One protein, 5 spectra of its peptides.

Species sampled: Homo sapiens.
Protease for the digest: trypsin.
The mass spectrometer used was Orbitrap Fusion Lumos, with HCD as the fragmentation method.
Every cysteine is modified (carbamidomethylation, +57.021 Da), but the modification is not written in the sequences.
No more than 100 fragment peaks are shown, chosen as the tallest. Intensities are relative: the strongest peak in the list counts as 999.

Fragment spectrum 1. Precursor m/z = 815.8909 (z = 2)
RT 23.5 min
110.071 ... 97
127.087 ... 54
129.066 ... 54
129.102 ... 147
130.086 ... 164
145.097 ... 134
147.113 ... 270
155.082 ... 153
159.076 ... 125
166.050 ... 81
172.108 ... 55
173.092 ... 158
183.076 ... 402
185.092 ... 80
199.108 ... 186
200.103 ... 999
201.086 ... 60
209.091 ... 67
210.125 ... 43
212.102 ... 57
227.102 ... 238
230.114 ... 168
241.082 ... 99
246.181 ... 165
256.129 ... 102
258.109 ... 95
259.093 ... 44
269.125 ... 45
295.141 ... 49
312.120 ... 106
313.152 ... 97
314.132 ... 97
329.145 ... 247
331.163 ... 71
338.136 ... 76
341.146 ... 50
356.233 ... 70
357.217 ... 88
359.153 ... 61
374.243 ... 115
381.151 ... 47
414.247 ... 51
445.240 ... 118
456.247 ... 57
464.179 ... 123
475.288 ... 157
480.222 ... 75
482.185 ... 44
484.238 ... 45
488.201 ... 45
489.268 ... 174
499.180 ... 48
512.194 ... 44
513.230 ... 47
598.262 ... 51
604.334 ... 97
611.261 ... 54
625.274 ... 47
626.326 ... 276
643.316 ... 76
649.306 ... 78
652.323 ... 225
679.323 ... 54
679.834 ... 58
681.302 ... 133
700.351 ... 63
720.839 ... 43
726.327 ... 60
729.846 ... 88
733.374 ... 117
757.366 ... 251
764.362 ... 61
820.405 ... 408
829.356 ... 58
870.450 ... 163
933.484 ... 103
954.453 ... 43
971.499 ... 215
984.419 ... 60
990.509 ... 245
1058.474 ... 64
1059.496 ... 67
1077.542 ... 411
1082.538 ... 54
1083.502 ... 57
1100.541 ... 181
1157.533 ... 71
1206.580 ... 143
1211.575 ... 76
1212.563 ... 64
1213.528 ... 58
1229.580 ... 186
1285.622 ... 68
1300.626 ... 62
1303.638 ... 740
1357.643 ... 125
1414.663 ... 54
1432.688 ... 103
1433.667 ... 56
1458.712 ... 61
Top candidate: ATTGAEETLMHDQVK
P(correct): 99%
Peak assignments:
m/z 110.07: Imm-H
m/z 129.10: y1-H2O
m/z 130.09: y1-NH3
m/z 145.10: a2
m/z 147.11: y1
m/z 155.08: b2-H2O
m/z 173.09: b2
m/z 212.10: int(TGA-H2O)
m/z 230.11: int(TGA)
m/z 246.18: y2
m/z 256.13: b3-H2O
m/z 258.11: int(GAE)
m/z 313.15: b4-H2O
m/z 331.16: b4
m/z 357.22: y3-NH3
m/z 374.24: y3
m/z 381.15: int(HDQ)
m/z 480.22: int(HDQV)
m/z 489.27: y4
m/z 512.19: int(MHDQ)
m/z 513.23: b6-H2O
m/z 626.33: y5
m/z 679.32: y12^2
m/z 720.84: y13-H2O^2
m/z 729.85: y13^2
m/z 757.37: y6
m/z 870.45: y7
m/z 971.50: y8
m/z 1082.54: y9-H2O
m/z 1100.54: y9
m/z 1211.58: y10-H2O
m/z 1212.56: y10-NH3
m/z 1229.58: y10
m/z 1300.63: y11
m/z 1357.64: y12

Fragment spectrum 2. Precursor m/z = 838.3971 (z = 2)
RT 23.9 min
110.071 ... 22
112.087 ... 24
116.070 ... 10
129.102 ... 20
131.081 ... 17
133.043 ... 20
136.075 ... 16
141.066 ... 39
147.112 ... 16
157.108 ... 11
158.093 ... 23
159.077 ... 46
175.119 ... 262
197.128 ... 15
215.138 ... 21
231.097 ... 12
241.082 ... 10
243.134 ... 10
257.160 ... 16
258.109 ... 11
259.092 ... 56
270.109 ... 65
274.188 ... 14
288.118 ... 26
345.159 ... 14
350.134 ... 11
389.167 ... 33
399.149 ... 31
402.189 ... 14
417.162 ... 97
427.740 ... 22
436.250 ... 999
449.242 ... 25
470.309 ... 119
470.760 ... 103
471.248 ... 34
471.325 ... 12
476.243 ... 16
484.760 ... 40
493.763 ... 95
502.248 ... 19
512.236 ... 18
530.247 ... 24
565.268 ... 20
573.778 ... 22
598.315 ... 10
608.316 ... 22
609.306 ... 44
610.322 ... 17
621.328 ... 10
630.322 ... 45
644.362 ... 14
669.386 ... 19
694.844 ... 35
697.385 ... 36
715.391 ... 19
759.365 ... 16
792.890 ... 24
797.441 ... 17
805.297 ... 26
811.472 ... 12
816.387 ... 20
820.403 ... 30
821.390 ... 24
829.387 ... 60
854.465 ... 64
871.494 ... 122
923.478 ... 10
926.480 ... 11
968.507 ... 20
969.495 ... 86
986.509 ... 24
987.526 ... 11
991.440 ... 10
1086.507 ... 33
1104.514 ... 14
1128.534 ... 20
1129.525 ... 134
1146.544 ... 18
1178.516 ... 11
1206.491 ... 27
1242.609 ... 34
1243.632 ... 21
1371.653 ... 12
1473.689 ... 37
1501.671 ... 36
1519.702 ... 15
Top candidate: GTEEICN[Deamidated]GGMRPVVR
P(correct): 99%
Peak assignments:
m/z 112.09: Imm-R-NH3
m/z 131.08: a2
m/z 133.04: Imm-C(cam)
m/z 141.07: b2-H2O
m/z 157.11: y1-H2O
m/z 158.09: y1-NH3
m/z 159.08: b2
m/z 175.12: y1
m/z 197.13: int(PV)
m/z 215.14: int(EI-CO)
m/z 231.10: int(TE)
m/z 241.08: int(EE-H2O)
m/z 243.13: int(EI)
m/z 257.16: y2-NH3
m/z 259.09: int(EE)
m/z 270.11: b3-H2O
m/z 274.19: y2
m/z 288.12: b3
m/z 389.17: a4
m/z 399.15: b4-H2O
m/z 402.19: int(GGMR)
m/z 417.16: b4
m/z 427.74: y8-NH3^2
m/z 436.25: y8^2
m/z 470.31: y4
m/z 493.76: y9^2
m/z 502.25: a5
m/z 512.24: b5-H2O
m/z 530.25: b5
m/z 565.27: y10-NH3^2
m/z 573.78: y10^2
m/z 630.32: y11^2
m/z 694.84: y12^2
m/z 759.37: y13^2
m/z 797.44: y7-NH3
m/z 805.30: b7
m/z 829.39: precursor-H2O^2
m/z 854.47: y8-NH3
m/z 871.49: y8
m/z 969.50: y9-NH3
m/z 1129.53: y10-NH3
m/z 1146.54: y10
m/z 1206.49: b11
m/z 1242.61: y11-NH3
m/z 1371.65: y12-NH3
m/z 1473.69: a14
m/z 1501.67: b14

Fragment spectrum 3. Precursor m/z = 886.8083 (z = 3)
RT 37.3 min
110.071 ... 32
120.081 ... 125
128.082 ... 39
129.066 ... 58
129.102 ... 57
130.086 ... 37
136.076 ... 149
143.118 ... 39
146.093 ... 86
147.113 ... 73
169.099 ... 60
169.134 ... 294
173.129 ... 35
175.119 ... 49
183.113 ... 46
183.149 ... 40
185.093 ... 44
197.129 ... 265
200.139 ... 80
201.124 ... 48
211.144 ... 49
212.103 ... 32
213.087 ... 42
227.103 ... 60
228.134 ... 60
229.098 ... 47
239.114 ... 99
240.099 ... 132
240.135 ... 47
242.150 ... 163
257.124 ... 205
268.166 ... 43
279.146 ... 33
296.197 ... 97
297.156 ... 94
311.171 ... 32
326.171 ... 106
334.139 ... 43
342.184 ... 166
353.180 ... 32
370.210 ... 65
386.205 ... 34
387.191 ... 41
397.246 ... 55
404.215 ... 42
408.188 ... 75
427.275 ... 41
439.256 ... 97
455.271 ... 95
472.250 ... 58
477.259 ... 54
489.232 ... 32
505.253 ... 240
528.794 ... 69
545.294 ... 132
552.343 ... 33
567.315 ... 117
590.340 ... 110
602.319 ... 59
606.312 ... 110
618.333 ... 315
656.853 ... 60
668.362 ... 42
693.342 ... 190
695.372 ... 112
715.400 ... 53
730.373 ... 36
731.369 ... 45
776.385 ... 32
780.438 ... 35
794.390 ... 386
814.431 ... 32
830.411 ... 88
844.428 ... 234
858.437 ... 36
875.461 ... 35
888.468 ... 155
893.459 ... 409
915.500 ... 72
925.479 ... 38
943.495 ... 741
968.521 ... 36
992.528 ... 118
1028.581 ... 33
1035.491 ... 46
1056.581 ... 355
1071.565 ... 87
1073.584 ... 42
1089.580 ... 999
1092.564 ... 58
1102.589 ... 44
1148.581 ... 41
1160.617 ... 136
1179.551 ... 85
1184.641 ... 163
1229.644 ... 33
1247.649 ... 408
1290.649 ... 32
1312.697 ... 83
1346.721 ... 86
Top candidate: LPMLYPEVIQQVSAPVVTSTTQEK
P(correct): 99%
Peak assignments:
m/z 129.10: y1-H2O
m/z 130.09: y1-NH3
m/z 136.08: Imm-Y
m/z 147.11: y1
m/z 169.10: int(AP)
m/z 169.13: int(PV-CO)
m/z 173.13: int(VT-CO)
m/z 183.11: int(VT-H2O)
m/z 183.15: a2
m/z 197.13: int(PV)
m/z 200.14: int(QV-CO)
m/z 201.12: int(VT)
m/z 211.14: b2
m/z 227.10: int(PE)
m/z 228.13: int(QV)
m/z 242.15: int(IQ)
m/z 257.12: int(QQ)
m/z 268.17: int(APV)
m/z 296.20: int(PVV)
m/z 326.17: int(PEV)
m/z 342.18: b3
m/z 370.21: int(IQQ)
m/z 386.21: y3-H2O
m/z 387.19: y3-NH3
m/z 397.25: int(PVVT)
m/z 404.22: y3
m/z 427.28: a4
m/z 439.26: int(PEVI)
m/z 455.27: b4
m/z 489.23: int(YPEV)
m/z 545.29: y10^2
m/z 567.32: int(PEVIQ)
m/z 590.34: a5
m/z 606.31: y5
m/z 618.33: b5
m/z 693.34: y6
m/z 695.37: int(PEVIQQ)
m/z 776.39: y7-H2O
m/z 794.39: y7
m/z 844.43: b7
m/z 893.46: y8
m/z 915.50: a8
m/z 925.48: b8-H2O
m/z 943.50: b8
m/z 992.53: y9
m/z 1028.58: a9
m/z 1056.58: b9
m/z 1071.57: y10-H2O
m/z 1089.58: y10
m/z 1160.62: y11
m/z 1184.64: b10
m/z 1229.64: y12-H2O
m/z 1247.65: y12
m/z 1312.70: b11
m/z 1346.72: y13

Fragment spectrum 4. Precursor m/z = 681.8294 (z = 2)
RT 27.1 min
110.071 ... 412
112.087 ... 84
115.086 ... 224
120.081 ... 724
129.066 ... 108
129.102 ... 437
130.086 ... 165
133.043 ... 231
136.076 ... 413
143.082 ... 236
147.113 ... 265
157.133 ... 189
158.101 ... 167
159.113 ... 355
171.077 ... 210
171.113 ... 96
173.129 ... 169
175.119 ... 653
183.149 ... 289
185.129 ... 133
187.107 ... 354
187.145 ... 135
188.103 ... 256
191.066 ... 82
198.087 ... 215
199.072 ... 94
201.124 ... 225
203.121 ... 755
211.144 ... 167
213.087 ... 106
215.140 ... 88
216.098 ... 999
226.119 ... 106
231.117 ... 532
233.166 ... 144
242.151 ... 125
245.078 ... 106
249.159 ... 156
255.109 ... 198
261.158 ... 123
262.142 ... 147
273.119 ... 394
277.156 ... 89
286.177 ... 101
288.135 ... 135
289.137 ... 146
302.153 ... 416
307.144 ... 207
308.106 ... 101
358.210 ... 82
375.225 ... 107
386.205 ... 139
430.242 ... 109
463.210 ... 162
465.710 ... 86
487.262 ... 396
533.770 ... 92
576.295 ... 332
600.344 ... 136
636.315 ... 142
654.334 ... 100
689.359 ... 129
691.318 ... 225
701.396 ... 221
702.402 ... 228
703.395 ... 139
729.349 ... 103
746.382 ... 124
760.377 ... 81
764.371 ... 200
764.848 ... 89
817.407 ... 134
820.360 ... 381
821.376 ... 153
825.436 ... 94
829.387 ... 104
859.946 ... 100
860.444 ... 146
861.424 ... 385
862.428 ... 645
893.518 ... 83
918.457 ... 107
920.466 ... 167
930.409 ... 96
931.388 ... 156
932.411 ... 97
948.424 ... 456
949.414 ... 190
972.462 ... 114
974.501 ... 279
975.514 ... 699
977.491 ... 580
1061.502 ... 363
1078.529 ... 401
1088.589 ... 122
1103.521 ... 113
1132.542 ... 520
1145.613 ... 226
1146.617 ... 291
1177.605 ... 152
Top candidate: MVALQEDIQCR
P(correct): 99%
Peak assignments:
m/z 112.09: Imm-R-NH3
m/z 133.04: Imm-C(cam)
m/z 175.12: y1
m/z 203.12: a2
m/z 231.12: b2
m/z 302.15: b3
m/z 463.21: y3
m/z 465.71: y7-H2O^2
m/z 576.30: y4
m/z 654.33: b6-H2O
m/z 691.32: y5
m/z 820.36: y6
m/z 930.41: y7-H2O
m/z 931.39: y7-NH3
m/z 948.42: y7
m/z 1061.50: y8
m/z 1132.54: y9

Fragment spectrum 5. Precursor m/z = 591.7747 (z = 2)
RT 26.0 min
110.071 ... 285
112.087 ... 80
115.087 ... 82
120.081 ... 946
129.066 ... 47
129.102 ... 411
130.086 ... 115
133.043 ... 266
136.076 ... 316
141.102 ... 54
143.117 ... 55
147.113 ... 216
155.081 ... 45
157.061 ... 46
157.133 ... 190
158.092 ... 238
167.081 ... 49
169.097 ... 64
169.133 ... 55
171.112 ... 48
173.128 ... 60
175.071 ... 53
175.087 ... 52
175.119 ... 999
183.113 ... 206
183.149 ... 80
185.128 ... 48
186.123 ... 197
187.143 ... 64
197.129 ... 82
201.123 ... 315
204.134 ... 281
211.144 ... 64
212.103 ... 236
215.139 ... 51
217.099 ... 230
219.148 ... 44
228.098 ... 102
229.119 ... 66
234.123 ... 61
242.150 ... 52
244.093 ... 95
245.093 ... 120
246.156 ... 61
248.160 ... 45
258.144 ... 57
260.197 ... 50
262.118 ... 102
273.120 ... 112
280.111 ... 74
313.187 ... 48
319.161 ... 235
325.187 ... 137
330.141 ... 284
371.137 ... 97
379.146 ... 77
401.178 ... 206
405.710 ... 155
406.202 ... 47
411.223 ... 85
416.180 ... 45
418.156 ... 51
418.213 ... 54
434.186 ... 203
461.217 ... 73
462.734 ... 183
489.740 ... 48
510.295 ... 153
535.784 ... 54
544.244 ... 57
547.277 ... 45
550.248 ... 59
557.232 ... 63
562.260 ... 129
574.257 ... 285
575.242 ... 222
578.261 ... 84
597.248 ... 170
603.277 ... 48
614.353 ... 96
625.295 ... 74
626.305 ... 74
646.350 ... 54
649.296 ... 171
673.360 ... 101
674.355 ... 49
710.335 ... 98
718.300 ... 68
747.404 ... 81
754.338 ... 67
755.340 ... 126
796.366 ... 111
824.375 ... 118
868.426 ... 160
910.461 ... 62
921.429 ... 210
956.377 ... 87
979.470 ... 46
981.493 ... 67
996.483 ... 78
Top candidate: FNPNLYN[Deamidated]DGK
P(correct): 99%
Peak assignments:
m/z 120.08: Imm-F
m/z 129.10: y1-H2O
m/z 130.09: y1-NH3
m/z 136.08: Imm-Y
m/z 147.11: y1
m/z 186.12: y2-H2O
m/z 204.13: y2
m/z 234.12: a2
m/z 245.09: b2-NH3
m/z 262.12: b2
m/z 319.16: y3
m/z 325.19: int(PNL)
m/z 416.18: y4-H2O
m/z 434.19: y4
m/z 461.22: y8^2
m/z 597.25: y5
m/z 603.28: int(PNLYN[Deamidated])
m/z 710.34: y6
m/z 718.30: int(PNLYN[Deamidated]D)
m/z 824.38: y7
m/z 921.43: y8

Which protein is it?
Dual E2 ubiquitin-conjugating enzyme/E3 ubiquitin-protein ligase BIRC6 (BIRC6, Q9NR09).